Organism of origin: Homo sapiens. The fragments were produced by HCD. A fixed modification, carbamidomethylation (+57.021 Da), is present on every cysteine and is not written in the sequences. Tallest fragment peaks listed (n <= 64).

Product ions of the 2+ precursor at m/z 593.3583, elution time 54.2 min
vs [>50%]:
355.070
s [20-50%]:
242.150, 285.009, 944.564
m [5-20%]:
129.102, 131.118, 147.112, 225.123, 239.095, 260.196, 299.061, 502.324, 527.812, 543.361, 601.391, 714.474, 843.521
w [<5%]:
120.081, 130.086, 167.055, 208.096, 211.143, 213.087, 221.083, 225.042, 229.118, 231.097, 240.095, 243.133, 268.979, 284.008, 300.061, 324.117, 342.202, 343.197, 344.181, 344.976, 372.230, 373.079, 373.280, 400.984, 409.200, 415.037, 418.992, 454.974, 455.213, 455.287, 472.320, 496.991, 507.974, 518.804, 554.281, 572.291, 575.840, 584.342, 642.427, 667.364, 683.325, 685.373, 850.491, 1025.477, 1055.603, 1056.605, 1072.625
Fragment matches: 147.112: y1+ +K, 260.196: y2+ +L, 373.280: y3+ +I, 502.324: y4+ +E, 601.391: y5+ +V, 714.474: y6+ +L, 843.521: y7+ +E, 944.564: y8+ +T, 1072.625: y9+ +Q, 242.150: b2+ +LQ, 343.197: b3+ +T, 129.102: y1-H2O+, 130.086: y1-NH3+, 1055.603: y9-NH3+, 527.812: y9-H2O++, 225.123: b2-NH3+, 455.213: b4-NH3+, 667.364: b6-NH3+, 342.202: ELV internal, 344.181: TEL internal, 455.287: LVEI internal, 1056.605: y9-NH3+ iso1
Likeliest peptide: LQTELVEILK
P(correct): 0.99
Modifications: none | Theoretical neutral mass: 1184.7016 Da | Matched intensity: 37% | Cleavages seen: 9 of 9 | Protein: Cullin-5 (CUL5, Q93034) | Species: Homo sapiens | Observed mass: 1184.702 Da | Order not fixed by the main ion series: none